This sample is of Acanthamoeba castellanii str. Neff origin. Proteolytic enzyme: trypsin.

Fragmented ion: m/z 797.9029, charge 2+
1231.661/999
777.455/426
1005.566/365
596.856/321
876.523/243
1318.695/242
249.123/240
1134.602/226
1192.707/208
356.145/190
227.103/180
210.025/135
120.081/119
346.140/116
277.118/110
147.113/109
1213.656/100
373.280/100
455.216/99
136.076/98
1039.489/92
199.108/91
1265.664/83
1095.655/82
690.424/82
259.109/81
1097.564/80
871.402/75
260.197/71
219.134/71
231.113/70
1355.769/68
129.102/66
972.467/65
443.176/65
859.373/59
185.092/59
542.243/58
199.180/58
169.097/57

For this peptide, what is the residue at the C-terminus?
Lysine (K).

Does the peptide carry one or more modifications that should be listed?
No modifications to list.

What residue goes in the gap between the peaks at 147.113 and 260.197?
The peaks are 113.084 apart, matching leucine or isoleucine (L/I) with residue mass 113.084.

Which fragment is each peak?
147.113 y1+, 260.197 y2+, 373.280 y3+, 690.424 y6+, 777.455 y7+, 876.523 y8+, 1005.566 y9+, 1134.602 y10+, 1231.661 y11+, 1318.695 y12+, 277.118 b2+, 129.102 y1-H2O+, 1213.656 y11-H2O+, 259.109 b2-H2O+, 346.140 b3-H2O+, 249.123 a2+, 185.092 int SP, 199.108 int PE-CO, 227.103 int PE, 356.145 int PEE, 443.176 int SPEE, 455.216 int PEEV, 542.243 int PEEVS, 120.081 immonium F

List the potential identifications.
EFSPEEVSSMVLIK
Chance of being right: 0.99

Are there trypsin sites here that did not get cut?
None were missed.

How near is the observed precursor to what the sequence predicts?
The computed m/z is 797.9053; the error is therefore -3.0 ppm.